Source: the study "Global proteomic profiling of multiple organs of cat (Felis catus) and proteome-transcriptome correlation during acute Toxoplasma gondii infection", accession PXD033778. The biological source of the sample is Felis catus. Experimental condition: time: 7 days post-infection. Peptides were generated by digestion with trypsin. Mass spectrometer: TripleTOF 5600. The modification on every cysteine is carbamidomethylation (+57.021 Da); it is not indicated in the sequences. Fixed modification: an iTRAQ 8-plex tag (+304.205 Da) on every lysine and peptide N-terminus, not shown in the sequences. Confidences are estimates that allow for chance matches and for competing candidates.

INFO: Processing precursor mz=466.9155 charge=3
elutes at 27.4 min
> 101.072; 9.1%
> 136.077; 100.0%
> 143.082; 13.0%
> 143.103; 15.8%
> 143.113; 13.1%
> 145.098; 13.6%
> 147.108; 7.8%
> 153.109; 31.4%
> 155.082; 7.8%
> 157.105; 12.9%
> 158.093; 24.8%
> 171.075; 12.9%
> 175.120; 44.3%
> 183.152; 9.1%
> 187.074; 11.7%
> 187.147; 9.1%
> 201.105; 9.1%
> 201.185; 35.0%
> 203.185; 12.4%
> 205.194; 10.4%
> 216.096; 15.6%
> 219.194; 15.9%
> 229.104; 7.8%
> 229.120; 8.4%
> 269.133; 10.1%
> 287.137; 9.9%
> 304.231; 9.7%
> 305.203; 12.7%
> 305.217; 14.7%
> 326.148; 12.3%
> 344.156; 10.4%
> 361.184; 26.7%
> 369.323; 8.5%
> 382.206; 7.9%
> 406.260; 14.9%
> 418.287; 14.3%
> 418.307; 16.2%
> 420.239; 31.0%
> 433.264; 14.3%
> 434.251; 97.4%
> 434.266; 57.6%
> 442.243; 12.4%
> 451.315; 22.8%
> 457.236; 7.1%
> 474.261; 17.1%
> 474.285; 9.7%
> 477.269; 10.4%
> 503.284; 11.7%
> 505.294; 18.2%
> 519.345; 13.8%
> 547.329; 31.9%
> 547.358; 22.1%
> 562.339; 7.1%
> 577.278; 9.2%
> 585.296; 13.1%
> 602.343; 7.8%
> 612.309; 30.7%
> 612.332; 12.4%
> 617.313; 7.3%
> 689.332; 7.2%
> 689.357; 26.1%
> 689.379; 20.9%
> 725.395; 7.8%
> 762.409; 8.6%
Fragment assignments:
m/z 175.120: y1 +R
m/z 361.184: y3 +GE
m/z 474.261: y4 +L
m/z 689.357: y6 +SQ
m/z 434.251: b1 +E
m/z 547.329: b2 +L
m/z 158.093: y1-NH3
m/z 287.137: y2-NH3
m/z 344.156: y3-NH3
m/z 457.236: y4-NH3
m/z 229.120: y4-NH3²⁺
m/z 585.296: y5-NH3
m/z 406.260: a1
m/z 519.345: a2
m/z 101.072: Q immonium
m/z 136.077: Y immonium
Interpretation: ELYSQLGER
How sure: high, 99%
Lower-ranked matches: nothing close
Molecular formula: C54[13C]7H99N16[15N]O20; Matched intensity: 39%; Cleavages seen: 6 of 8; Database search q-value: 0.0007; Protein's organism: Felis catus